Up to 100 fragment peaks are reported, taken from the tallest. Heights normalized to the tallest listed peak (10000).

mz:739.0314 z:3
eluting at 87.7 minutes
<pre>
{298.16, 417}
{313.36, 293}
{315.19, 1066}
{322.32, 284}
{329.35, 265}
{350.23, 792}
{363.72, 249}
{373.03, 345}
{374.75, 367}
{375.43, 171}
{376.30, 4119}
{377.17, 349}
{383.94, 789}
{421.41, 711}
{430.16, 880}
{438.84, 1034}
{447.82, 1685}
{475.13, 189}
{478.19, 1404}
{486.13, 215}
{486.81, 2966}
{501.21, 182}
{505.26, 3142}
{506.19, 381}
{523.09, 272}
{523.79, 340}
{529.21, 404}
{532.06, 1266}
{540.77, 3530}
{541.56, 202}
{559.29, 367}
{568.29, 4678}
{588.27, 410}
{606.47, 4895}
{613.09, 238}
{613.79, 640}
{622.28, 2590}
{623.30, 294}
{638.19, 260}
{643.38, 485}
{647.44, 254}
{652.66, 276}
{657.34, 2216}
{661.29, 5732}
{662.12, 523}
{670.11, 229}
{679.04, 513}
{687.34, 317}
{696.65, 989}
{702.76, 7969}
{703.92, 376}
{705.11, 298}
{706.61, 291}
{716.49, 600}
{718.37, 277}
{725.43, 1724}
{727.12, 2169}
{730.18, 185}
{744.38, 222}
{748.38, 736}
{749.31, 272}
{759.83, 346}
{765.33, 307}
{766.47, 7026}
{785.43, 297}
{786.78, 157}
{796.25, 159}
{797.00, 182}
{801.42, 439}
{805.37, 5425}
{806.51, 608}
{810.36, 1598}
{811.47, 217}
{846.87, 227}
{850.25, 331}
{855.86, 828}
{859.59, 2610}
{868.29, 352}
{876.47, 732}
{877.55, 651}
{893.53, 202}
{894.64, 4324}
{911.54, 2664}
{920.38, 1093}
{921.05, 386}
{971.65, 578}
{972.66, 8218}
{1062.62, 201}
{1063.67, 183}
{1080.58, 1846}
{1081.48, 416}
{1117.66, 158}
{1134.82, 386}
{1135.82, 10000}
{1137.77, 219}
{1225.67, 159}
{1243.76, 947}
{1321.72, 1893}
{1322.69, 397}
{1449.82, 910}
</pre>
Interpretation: [TMT6plex]-GGGQNTDIYWQC[Carbamidomethyl]TEK[TMT6plex] (99%)
Theoretical neutral mass: 2214.0781 Da; Precursor mass error: -2.6 ppm; Matched intensity: 68%; Bond coverage: 10 of 14; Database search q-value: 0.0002; Order not shown by the fragments: G1-N5
Marked peaks: y1 = 376.30 | y1 iso1 = 377.17 | b7^2+ = 430.16 | y5^2+ = 447.82 | b8^2+ = 486.81 | y2 = 505.26 | y2 iso1 = 506.19 | y6^2+ = 540.77 | b9^2+ = 568.29 | y3 = 606.47 | y7^2+ = 622.28 | b5 = 643.38 | b10^2+ = 661.29 | y8^2+ = 679.04 | b11^2+ = 725.43 | b6 = 744.38 | y4 = 766.47 | b12^2+ = 805.37 | b13^2+ = 855.86 | b7 = 859.59 | y5 = 894.64 | b14-18^2+ = 911.54 | b14^2+ = 920.38 | b8 = 972.66 | y6-18 = 1062.62 | y6 = 1080.58 | y6 iso1 = 1081.48 | b9 = 1135.82 | y7 = 1243.76 | b10 = 1321.72 | b10 iso1 = 1322.69 | b11 = 1449.82

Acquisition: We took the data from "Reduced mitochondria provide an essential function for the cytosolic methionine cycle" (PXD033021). The sample was obtained from Paratrimastix pyriformis. Sample details: material: cells; tmt channels: differential centrifugation subcellular fractions (LOPIT). Digestion: trypsin. Recorded with CID fragmentation (instrument: Orbitrap Fusion). Fragment masses are of low resolution, good to about 0.5 m/z.